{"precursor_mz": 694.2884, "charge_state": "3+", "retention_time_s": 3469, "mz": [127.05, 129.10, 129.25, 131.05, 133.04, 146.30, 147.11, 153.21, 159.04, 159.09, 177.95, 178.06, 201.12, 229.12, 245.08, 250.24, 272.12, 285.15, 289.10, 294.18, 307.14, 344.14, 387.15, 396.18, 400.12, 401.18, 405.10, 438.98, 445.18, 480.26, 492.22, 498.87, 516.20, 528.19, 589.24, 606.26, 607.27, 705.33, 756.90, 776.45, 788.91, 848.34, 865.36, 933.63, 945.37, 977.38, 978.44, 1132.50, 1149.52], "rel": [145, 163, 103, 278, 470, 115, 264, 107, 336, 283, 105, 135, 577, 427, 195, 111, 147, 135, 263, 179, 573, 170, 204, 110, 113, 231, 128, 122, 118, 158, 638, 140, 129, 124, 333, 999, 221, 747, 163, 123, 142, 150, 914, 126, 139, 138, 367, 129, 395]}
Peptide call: [Carbamyl]-DIDEC[Carbamidomethyl]QQGNLC[Carbamidomethyl]VNGQC[Carbamidomethyl]K
Conf.: 0.80
Matched peaks: y1-H2O+ = 129.10 | a1+ = 131.05 | Imm-C(cam) = 133.04 | y1+ = 147.11 | b1+ = 159.04 | int ID-CO = 201.12 | int ID = 229.12 | int DE = 245.08 | b2+ = 272.12 | int GNL = 285.15 | int C[Carbamidomethyl]Q = 289.10 | y2+ = 307.14 | b3+ = 387.15 | int DEC[Carbamidomethyl] = 405.10 | int GNLC[Carbamidomethyl] = 445.18 | y4+ = 492.22 | b4+ = 516.20 | y5-NH3+ = 589.24 | y5+ = 606.26 | y6+ = 705.33 | y7-NH3+ = 848.34 | y7+ = 865.36 | y8+ = 978.44 | y10-NH3+ = 1132.50 | y10+ = 1149.52

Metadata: The sample was obtained from Homo sapiens. The study compares the secreted proteome of human bone marrow mesenchymal stromal cells with that of leukocyte- and platelet-rich fibrin, an established growth-factor therapy, in the context of wound healing and regeneration. Conditioned media from three donors per group were analysed by label-free quantitative proteomics, with an additional pooled sample per group. Sample conditions: material: L-PRF conditioned medium; extract: conditioned medium, 3 kDa ultrafiltration. The protease here was trypsin. Tandem mass spectra were obtained on LTQ Orbitrap Elite by means of HCD fragmentation.